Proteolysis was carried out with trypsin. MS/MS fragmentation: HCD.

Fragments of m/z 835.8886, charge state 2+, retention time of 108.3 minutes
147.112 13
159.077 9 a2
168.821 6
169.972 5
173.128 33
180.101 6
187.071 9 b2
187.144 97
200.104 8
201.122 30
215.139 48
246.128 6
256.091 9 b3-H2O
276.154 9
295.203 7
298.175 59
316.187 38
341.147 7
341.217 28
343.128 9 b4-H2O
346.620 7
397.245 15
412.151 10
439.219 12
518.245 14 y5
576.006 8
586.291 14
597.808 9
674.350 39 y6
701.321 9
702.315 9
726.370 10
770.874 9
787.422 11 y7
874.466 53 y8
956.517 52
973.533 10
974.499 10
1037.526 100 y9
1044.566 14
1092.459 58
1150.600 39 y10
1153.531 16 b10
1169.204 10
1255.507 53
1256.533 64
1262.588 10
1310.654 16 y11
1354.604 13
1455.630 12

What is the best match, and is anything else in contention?
DASSC(+57.02)IYSLRPSESV
Chance of being right: 0.99
Likely also present: TITVYGGNYDFYEK (2+), giving y1 147.112, b2 215.139, y2 276.154, b3 316.187, y3 439.219, y4 586.291, y9 1092.459, y11 1354.604